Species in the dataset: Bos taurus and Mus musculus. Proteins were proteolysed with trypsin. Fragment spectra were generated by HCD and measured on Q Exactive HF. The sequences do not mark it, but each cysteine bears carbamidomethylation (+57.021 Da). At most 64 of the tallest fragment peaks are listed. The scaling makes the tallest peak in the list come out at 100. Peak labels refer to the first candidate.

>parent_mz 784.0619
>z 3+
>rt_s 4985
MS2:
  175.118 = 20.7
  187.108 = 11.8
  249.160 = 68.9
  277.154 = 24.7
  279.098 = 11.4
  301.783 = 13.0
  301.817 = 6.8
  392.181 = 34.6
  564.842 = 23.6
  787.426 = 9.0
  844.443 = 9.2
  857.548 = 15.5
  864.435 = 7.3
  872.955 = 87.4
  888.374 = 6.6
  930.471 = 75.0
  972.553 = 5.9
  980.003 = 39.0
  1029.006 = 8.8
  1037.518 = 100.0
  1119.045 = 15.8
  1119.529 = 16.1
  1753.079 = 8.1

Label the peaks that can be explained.
175.118 is y1, 857.548 is y7, 564.842 is y9^2+, 787.426 is y13^2+, 844.443 is y14^2+, 872.955 is y15^2+, 930.471 is y16^2+, 980.003 is y17^2+, 1037.518 is y18^2+, 1119.045 is y19^2+, 277.154 is b2, 392.181 is b3, 864.435 is y15-NH3^2+, 1029.006 is y18-NH3^2+, 249.160 is a2, 279.098 is internal-YD

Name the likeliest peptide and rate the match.
LYDVDGNGCIDRDELLTIIR 99%

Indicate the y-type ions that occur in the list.
y1, y7, y9, y13, y14, y15, y16, y17, y18 and y19.

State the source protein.
Guanylyl cyclase-activating protein 1 (GUCA1A, P46065, Bos taurus), residues 98 to 117 (other genes whose proteins hold it: 1).